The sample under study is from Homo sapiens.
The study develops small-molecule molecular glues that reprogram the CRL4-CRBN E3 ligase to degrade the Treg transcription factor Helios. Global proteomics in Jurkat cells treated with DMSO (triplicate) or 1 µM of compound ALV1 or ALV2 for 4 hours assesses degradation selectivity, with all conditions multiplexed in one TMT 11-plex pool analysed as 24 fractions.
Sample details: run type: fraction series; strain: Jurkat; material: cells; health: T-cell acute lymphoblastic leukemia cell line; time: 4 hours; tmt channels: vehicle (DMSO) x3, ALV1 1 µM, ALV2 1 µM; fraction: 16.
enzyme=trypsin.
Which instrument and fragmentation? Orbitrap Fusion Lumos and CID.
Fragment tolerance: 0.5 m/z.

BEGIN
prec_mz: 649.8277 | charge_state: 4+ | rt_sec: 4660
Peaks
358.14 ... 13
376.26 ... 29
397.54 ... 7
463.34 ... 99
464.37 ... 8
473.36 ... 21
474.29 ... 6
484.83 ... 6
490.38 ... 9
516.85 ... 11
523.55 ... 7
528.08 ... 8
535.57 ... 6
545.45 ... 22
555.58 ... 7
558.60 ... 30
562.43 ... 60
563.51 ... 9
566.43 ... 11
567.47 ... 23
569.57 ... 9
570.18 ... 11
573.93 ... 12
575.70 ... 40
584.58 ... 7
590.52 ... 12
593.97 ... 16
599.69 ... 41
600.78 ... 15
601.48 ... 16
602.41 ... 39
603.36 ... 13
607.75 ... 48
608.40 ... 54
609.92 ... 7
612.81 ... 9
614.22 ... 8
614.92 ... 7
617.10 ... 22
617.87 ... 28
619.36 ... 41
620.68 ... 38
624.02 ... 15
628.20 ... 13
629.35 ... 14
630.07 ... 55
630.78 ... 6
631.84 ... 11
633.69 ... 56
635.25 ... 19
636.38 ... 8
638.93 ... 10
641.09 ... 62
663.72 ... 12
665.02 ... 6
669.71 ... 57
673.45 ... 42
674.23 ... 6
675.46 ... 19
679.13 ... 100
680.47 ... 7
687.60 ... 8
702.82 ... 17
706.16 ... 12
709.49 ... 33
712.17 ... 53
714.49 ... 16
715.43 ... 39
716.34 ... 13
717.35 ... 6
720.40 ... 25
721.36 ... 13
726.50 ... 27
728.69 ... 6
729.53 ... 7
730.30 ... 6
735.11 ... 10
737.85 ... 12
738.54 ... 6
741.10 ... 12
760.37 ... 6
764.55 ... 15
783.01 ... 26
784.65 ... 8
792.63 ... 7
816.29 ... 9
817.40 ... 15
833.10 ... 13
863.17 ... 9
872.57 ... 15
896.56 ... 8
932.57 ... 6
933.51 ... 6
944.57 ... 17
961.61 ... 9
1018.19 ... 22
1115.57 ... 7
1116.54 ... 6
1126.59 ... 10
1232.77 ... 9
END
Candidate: (tmt)-C(cam)LATPC(cam)HTSGHIC(cam)YFVSK(tmt) [99%]
Elemental formula: C108[13C]8H180N28[15N]2O31S3 | Precursor mass error: +0.6 ppm | Share of listed intensity explained: 32% | Bond coverage: 11 of 17 | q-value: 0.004 | Precursor neutral mass: 2595.282 Da
Annotated peaks:
| m/z | ion |
|---|---|
| 679.13 | b15³⁺ |
| 463.34 | y2 |
| 562.43 | y3 |
| 712.17 | b16³⁺ |
| 575.70 | b13³⁺ |
| 709.49 | y4 |
| 376.26 | y1 |
| 726.50 | b11²⁺ |
| 783.01 | b12²⁺ |
| 1018.19 | b15²⁺ |
| 675.46 | b4 |
| 944.57 | b14²⁺ |
| 872.57 | y5 |
| 764.55 | y11²⁺ |
| 629.35 | b9²⁺ |
| 833.10 | y12²⁺ |
| 563.51 | y3 13C |
| 863.17 | b13²⁺ |
| 961.61 | y14²⁺ |
| 464.37 | y2 13C |
| 932.57 | b6 |
| 535.57 | b7²⁺ |